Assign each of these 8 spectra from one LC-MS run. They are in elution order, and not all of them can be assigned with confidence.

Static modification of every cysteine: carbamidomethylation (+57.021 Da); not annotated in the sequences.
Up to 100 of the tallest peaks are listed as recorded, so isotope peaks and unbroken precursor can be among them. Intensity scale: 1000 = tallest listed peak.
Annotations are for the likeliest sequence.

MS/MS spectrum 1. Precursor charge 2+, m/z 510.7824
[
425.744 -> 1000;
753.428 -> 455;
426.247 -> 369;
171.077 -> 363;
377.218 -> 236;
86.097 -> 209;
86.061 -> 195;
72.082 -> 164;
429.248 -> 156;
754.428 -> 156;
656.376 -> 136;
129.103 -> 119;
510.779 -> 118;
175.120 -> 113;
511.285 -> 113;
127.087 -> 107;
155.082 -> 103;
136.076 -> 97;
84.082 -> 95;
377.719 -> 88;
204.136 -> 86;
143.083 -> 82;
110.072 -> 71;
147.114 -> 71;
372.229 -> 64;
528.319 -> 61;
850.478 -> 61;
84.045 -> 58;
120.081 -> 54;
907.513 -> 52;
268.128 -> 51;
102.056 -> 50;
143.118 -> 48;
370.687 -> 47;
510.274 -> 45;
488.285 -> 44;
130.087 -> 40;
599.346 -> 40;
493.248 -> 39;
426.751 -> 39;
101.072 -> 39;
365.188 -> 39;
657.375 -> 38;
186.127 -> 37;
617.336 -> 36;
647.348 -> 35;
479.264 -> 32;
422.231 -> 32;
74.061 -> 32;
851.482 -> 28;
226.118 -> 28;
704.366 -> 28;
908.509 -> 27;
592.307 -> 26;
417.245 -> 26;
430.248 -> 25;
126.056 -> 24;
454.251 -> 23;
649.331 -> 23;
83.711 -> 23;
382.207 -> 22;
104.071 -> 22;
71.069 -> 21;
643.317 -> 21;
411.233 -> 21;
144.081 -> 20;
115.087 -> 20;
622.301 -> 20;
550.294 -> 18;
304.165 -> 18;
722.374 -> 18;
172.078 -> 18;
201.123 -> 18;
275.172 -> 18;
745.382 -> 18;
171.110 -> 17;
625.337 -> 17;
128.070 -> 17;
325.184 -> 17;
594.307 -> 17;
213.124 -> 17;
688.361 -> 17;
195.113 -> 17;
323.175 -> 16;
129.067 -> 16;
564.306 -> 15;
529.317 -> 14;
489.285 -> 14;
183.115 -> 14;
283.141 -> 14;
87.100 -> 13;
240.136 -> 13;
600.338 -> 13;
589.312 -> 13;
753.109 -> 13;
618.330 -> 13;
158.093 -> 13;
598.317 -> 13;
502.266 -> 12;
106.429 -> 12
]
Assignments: 147.114 y1, 365.188 y3, 493.248 y4, 528.319 b5, 656.376 b6, 129.103 y1-18, 130.087 y1-17, 429.248 y4-64, 382.207 b4-18, 102.056 a1, 502.266 parent-17^2+, 510.779 parent^2+, 84.045 Imm-E-18, 84.082 Imm-K-17, 101.072 Imm-Q, 430.248 y4-64 M+1, 511.285 parent^2+ M+1, 657.375 b6 M+1
Best hit: EAAKKQAM[Oxidation]K 80%

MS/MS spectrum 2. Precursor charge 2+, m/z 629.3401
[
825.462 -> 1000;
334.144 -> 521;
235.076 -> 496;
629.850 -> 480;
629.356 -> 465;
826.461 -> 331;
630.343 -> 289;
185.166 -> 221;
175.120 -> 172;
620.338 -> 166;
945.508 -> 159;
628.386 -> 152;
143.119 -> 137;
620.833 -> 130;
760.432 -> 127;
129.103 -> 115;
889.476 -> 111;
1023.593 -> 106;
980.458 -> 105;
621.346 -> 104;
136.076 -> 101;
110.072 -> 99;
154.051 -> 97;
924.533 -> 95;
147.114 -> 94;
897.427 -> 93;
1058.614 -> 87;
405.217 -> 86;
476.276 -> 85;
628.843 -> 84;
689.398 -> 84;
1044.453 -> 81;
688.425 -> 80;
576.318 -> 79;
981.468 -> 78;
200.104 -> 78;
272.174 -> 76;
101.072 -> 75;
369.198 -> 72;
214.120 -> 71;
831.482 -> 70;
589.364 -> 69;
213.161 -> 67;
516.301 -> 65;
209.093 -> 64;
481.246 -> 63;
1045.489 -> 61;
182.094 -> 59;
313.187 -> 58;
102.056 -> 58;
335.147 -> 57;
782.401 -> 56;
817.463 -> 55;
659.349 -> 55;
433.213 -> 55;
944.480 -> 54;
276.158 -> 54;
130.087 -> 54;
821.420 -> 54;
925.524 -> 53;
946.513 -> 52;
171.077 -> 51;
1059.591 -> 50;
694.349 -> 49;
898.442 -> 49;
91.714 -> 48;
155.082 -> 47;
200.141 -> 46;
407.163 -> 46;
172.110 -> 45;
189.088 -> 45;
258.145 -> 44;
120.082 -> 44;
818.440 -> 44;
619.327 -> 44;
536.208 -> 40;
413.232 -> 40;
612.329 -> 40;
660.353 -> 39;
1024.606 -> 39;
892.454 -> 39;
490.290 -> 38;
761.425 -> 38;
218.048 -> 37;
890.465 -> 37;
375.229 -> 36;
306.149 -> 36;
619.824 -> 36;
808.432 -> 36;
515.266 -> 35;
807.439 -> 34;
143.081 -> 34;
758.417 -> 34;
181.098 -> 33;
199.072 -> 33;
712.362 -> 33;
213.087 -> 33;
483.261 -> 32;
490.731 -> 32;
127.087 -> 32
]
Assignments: 175.120 y1, 272.174 y2, 825.462 y8, 413.232 y8^2+, 924.533 y9, 1023.593 y10, 235.076 b2, 334.144 b3, 433.213 b4, 808.432 y8-17, 171.077 b2-64, 306.149 a3, 405.217 a4, 620.338 parent-18^2+, 335.147 b3 M+1, 826.461 y8 M+1
Best hit: SM[Oxidation]VVPGNATIPR 90%
Theoretical neutral mass: 1256.6547 Da
Mass error: +8.7 ppm
Share of listed intensity explained: 34%
Bonds covered: 5 of 11
From protein: Sickle tail protein homolog (KIAA1217, Q5T5P2)
Stretches of unproven order: S1-M2, P5-I10

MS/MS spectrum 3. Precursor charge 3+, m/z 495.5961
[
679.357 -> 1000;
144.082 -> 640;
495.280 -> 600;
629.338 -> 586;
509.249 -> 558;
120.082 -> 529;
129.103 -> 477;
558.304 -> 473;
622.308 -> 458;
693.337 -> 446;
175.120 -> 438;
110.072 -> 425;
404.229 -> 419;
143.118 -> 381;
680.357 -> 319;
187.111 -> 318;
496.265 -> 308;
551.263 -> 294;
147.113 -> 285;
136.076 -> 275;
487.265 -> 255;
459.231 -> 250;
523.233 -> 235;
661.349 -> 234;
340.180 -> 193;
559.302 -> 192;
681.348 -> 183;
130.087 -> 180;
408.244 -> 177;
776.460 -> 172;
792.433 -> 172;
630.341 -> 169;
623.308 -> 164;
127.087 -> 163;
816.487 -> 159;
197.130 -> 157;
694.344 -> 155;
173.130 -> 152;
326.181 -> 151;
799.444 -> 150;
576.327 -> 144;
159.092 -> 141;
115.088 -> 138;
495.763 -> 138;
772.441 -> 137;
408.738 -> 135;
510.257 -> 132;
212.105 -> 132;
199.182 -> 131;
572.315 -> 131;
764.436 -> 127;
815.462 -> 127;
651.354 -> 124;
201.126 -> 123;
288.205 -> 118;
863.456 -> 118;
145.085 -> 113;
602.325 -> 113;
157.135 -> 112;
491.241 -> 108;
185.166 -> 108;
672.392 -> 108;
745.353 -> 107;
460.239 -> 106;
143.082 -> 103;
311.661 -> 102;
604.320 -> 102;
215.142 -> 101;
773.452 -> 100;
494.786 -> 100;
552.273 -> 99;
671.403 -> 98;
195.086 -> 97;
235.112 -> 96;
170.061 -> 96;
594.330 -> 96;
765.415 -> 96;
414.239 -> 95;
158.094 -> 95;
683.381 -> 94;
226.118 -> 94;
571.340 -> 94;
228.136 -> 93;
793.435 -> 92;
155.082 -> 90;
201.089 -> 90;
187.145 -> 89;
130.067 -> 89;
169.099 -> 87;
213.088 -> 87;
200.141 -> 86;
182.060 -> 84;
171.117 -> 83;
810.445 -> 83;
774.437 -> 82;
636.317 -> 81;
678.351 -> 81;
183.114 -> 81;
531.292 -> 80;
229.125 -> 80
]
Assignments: 175.120 y1, 404.229 y4, 551.263 y5, 622.308 y6, 693.337 y7, 863.456 y9, 195.086 b2, 509.249 b6, 679.357 b8, 340.180 b8^2+, 792.433 b9, 158.094 y1-17, 487.265 y5-64, 558.304 y6-64, 629.338 y7-64, 799.444 y9-64, 491.241 b6-18, 604.320 b7-18, 661.349 b8-18, 774.437 b9-18, 228.136 int. GLG, 110.072 Imm-H, 510.257 b6 M+1, 623.308 y6 M+1, 630.341 y7-64 M+1, 680.357 b8 M+1, 694.344 y7 M+1, 793.435 b9 M+1
Best hit: HGGSLGLGLAAM[Oxidation]GTAR 99%
Theoretical neutral mass: 1483.7565 Da
Mass error: +6.7 ppm
Share of listed intensity explained: 41%
Bonds covered: 9 of 15
From protein: 26S proteasome non-ATPase regulatory subunit 1 (PSMD1, Q99460)
Stretches of unproven order: H1-G2, G3-G6, G13-A15

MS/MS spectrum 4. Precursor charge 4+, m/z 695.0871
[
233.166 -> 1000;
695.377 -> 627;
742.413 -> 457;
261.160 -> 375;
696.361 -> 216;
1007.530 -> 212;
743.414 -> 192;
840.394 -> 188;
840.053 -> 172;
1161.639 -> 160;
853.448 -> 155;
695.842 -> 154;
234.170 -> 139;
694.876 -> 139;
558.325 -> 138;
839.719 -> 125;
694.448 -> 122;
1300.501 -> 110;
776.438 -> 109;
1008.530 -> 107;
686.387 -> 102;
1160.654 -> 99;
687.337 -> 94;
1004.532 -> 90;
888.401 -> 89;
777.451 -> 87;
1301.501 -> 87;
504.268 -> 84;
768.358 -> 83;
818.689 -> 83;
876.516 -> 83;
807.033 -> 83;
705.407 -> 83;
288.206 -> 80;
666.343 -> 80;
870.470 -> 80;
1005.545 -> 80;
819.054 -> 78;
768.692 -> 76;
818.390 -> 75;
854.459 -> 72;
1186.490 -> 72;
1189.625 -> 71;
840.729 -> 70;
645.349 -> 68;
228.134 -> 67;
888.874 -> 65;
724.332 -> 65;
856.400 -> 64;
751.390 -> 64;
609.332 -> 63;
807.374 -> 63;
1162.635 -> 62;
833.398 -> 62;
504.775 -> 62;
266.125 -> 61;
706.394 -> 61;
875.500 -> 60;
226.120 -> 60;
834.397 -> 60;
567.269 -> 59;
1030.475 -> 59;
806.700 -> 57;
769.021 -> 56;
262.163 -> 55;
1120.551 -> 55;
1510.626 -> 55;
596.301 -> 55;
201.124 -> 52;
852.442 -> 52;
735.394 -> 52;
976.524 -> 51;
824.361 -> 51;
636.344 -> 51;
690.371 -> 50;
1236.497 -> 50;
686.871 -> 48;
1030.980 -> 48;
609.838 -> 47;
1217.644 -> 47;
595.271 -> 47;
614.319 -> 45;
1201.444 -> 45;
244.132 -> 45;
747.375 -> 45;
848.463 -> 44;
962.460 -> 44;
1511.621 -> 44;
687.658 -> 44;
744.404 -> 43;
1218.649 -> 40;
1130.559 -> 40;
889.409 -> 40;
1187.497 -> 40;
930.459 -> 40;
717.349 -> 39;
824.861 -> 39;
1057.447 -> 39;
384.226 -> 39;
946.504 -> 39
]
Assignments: 558.325 y5, 645.349 y6, 742.413 y7, 870.470 y8, 1007.530 y9, 504.268 y9^2+, 1217.644 y11, 609.332 y11^2+, 1030.475 y18^2+, 768.358 y20^3+, 806.700 y21^3+, 261.160 b2, 839.719 b22^3+, 244.132 y2-17, 852.442 y8-18, 853.448 y8-17, 233.166 a2, 201.124 int. SL, 226.120 int. QP, 228.134 int. LN, 266.125 int. HQ, 596.301 int. PSPSLN, 234.170 a2 M+1, 262.163 b2 M+1, 609.838 y11^2+ M+1, 743.414 y7 M+1, 768.692 y20^3+ M+1, 769.021 y20^3+ M+2, 807.033 y21^3+ M+1, 807.374 y21^3+ M+2, 840.053 b22^3+ M+1, 840.394 b22^3+ M+2, 840.729 b22^3+ M+3, 854.459 y8-17 M+1, 1008.530 y9 M+1, 1030.980 y18^2+ M+1, 1218.649 y11 M+1
Best hit: FIVDGWHEM[Oxidation]DAENPLHQPSPSLNK 99%
Theoretical neutral mass: 2776.2915 Da
Mass error: +10.0 ppm
Share of listed intensity explained: 49%
Bonds covered: 11 of 23
From protein: Hydroxyacyl-coenzyme A dehydrogenase, mitochondrial (HADH, Q16836)
Stretches of unproven order: F1-I2, G5-W6, H7-N13, P14-L15, P20-L22, N23-K24

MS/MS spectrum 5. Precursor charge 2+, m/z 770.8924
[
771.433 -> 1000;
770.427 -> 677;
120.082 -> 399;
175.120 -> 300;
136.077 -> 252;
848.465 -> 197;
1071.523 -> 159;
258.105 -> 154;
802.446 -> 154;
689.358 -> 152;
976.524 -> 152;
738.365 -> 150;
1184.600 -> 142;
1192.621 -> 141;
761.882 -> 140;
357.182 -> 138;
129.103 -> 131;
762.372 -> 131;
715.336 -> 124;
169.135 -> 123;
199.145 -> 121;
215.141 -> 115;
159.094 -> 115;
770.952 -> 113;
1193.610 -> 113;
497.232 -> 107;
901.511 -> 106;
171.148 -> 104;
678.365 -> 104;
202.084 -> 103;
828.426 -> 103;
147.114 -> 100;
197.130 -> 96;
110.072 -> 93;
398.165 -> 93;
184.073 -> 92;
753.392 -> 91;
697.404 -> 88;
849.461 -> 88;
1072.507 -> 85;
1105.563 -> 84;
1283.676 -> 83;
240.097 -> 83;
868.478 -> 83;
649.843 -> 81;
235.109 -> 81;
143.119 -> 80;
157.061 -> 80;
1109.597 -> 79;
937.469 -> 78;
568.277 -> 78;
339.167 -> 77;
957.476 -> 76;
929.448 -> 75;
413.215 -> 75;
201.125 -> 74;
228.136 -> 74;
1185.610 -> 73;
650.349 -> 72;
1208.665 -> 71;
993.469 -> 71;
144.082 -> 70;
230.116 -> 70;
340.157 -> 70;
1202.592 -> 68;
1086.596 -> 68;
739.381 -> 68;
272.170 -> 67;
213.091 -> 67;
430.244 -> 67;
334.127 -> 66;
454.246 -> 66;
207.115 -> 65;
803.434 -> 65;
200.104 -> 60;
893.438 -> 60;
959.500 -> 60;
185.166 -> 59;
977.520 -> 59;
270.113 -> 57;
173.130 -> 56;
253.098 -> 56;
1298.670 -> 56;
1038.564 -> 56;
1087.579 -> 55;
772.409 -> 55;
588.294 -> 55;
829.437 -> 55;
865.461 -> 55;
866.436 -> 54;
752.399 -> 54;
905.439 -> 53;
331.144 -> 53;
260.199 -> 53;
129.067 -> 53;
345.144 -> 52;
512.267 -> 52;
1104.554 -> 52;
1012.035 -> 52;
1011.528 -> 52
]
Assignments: 175.120 y1, 568.277 y4, 715.336 y5, 828.426 y6, 957.476 y7, 1071.523 y8, 1184.600 y9, 1283.676 y10, 258.105 b2, 357.182 b3, 240.097 b2-18, 339.167 b3-18, 340.157 b3-17, 230.116 a2, 761.882 parent-18^2+, 762.372 parent-17^2+, 120.082 Imm-F, 136.077 Imm-Y, 829.437 y6 M+1, 1185.610 y9 M+1
Best hit: QEVINELFYTER 99%
Theoretical neutral mass: 1539.7569 Da
Mass error: +8.6 ppm
Share of listed intensity explained: 25%
Bonds covered: 8 of 11
From protein: Rho guanine nucleotide exchange factor 12 (ARHGEF12, Q9NZN5)
Stretches of unproven order: Q1-E2, Y9-E11

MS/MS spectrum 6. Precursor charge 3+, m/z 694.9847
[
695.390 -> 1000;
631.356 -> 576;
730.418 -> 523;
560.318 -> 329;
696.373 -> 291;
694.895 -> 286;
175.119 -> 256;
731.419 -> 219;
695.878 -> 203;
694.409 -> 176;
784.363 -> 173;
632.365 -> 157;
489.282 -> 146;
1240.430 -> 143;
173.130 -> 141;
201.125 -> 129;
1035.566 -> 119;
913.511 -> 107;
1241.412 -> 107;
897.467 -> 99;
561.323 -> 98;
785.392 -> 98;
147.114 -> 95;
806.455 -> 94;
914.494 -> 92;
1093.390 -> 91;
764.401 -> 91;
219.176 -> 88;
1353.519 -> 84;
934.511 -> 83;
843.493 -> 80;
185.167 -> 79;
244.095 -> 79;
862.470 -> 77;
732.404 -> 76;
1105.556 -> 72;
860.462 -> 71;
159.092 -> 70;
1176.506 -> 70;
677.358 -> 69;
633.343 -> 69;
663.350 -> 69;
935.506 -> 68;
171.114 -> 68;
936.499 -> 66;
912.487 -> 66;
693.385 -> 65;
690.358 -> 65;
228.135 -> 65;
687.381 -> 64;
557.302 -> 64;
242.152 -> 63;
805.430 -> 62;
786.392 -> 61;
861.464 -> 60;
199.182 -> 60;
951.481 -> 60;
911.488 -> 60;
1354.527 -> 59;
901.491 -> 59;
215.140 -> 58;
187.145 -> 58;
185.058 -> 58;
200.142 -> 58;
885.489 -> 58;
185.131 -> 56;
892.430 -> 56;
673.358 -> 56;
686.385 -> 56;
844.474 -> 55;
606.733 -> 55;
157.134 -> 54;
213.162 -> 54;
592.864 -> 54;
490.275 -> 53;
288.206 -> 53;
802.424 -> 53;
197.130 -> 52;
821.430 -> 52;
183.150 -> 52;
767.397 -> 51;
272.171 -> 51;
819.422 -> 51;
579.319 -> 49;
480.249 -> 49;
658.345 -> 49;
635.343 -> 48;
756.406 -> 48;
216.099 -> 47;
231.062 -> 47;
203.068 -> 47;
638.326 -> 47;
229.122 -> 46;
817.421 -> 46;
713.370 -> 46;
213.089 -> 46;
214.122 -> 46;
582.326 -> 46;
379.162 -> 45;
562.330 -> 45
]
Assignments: 175.119 y1, 288.206 y2, 489.282 y4, 560.318 y5, 631.356 y6, 730.418 y7, 843.493 y8, 231.062 b2, 1240.430 b10, 1353.519 b11, 203.068 a2, 242.152 int. VAA, 561.323 y5 M+1, 562.330 y5 M+2, 632.365 y6 M+1, 731.419 y7 M+1, 1354.527 b11 M+1
Best hit: DDDSNFHM[Oxidation]DFIVAASNLR 90%
Theoretical neutral mass: 2081.9113 Da
Mass error: +10.1 ppm
Share of listed intensity explained: 29%
Bonds covered: 8 of 17
From protein: Ubiquitin-like modifier-activating enzyme 1 (UBA1, P22314)
Stretches of unproven order: D3-F10, S15-N16

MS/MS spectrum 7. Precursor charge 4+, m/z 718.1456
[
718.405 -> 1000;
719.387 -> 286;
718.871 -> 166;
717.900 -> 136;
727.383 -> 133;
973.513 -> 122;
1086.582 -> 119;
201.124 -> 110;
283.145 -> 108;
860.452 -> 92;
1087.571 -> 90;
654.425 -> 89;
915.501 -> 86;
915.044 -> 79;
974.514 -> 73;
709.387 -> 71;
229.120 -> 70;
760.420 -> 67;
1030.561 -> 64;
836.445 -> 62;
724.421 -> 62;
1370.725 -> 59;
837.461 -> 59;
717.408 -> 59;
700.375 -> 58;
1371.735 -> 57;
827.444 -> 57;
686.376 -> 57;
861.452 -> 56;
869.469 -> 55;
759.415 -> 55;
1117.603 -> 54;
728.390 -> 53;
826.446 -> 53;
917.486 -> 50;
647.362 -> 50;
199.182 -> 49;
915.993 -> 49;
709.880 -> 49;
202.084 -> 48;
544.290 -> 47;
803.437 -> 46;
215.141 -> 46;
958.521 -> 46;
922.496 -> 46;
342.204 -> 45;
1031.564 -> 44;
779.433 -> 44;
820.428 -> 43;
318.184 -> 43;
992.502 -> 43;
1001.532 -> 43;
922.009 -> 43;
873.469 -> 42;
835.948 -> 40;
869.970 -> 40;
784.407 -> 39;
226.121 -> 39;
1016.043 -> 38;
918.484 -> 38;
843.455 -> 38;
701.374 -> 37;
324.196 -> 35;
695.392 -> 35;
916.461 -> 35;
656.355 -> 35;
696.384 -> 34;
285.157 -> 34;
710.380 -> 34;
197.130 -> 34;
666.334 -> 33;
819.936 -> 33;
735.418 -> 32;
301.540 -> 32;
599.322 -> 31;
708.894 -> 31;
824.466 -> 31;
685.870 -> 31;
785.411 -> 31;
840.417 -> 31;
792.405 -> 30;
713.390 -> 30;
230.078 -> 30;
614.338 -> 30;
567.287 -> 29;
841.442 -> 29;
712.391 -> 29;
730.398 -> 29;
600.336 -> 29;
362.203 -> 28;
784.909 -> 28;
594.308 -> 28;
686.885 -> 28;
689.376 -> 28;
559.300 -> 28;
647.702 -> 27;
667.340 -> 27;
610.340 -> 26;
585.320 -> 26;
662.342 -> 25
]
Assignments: 689.376 y6, 803.437 y7, 860.452 y8, 973.513 y9, 1030.561 y10, 1117.603 y11, 559.300 y11^2+, 610.340 y17^3+, 958.521 y18^2+, 843.455 y25^3+, 1370.725 y27^2+, 229.120 b2, 342.204 b3, 656.355 b7, 600.336 y5-18, 324.196 b3-18, 709.387 b8-18, 201.124 a2, 202.084 int. SGG, 285.157 int. IGN, 599.322 int. PQLLM[Oxidation], 861.452 y8 M+1, 974.514 y9 M+1, 1031.564 y10 M+1
Best hit: EVILSGGAINSPQLLM[Oxidation]LSGIGNADDLKK 90%
Theoretical neutral mass: 2868.5267 Da
Mass error: +9.3 ppm
Share of listed intensity explained: 21%
Bonds covered: 12 of 27
From protein: Choline dehydrogenase, mitochondrial (CHDH, Q8NE62)
Stretches of unproven order: L4-G7, A8-N10, P12-L17, A23-K28

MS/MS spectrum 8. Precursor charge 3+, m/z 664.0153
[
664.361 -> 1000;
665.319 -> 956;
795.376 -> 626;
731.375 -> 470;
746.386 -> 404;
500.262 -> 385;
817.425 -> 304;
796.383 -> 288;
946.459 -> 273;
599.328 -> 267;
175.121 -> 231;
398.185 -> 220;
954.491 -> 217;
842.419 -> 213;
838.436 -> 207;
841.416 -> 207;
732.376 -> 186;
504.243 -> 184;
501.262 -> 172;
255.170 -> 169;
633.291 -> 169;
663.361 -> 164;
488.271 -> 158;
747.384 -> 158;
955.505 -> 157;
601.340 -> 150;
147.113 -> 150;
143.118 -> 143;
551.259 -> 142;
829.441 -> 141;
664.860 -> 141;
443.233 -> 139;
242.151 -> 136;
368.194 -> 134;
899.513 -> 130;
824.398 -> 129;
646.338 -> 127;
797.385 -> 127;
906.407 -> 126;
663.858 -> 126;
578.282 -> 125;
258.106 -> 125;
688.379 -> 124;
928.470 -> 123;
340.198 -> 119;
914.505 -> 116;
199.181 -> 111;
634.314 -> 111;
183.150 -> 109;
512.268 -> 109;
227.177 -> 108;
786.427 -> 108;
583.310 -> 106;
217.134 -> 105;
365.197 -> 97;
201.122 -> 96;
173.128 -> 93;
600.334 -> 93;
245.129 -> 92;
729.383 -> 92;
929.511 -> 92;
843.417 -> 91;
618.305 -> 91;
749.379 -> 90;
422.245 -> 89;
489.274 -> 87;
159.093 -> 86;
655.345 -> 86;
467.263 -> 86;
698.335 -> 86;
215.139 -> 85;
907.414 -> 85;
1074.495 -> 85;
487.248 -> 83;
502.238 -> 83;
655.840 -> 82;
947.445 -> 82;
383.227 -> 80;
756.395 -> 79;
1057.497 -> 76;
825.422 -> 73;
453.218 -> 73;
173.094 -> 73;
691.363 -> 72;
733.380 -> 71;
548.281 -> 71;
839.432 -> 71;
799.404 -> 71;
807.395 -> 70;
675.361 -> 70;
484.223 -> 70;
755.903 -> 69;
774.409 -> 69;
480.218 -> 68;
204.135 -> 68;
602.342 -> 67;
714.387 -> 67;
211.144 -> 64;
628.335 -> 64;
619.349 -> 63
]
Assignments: 147.113 y1, 480.218 y4, 551.259 y5, 795.376 y7, 398.185 y7^2+, 368.194 b4, 467.263 b5, 841.416 b9, 954.491 b10, 731.375 y7-64, 906.407 y8-17, 453.218 y8-18^2+, 824.398 b9-17, 340.198 a4, 732.376 y7-64 M+1, 733.380 y7-64 M+2, 796.383 y7 M+1, 797.385 y7 M+2, 842.419 b9 M+1, 843.417 b9 M+2, 907.414 y8-17 M+1
Best hit: GPNVVGPYGLLQPFADAM[Oxidation]K 99%
Theoretical neutral mass: 1989.0030 Da
Mass error: +10.6 ppm
Share of listed intensity explained: 25%
Bonds covered: 8 of 18
From protein: NADH-ubiquinone oxidoreductase chain 1 (MT-ND1, P03886)
Stretches of unproven order: G1-V4, G6-G9, L11-Q12, P13-F14, D16-M18

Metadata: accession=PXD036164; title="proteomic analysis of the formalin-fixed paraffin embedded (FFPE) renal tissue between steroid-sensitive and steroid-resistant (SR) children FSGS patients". The biological source of the sample is Homo sapiens. Pediatric focal segmental glomerulosclerosis patients were compared by steroid response to find proteins and pathways linked to steroid resistance. Formalin-fixed paraffin-embedded renal biopsies from steroid-sensitive and steroid-resistant patients were profiled by label-free LC-MS/MS proteomics. The proteins were cleaved with trypsin. Instrument: Q Exactive HF, HCD.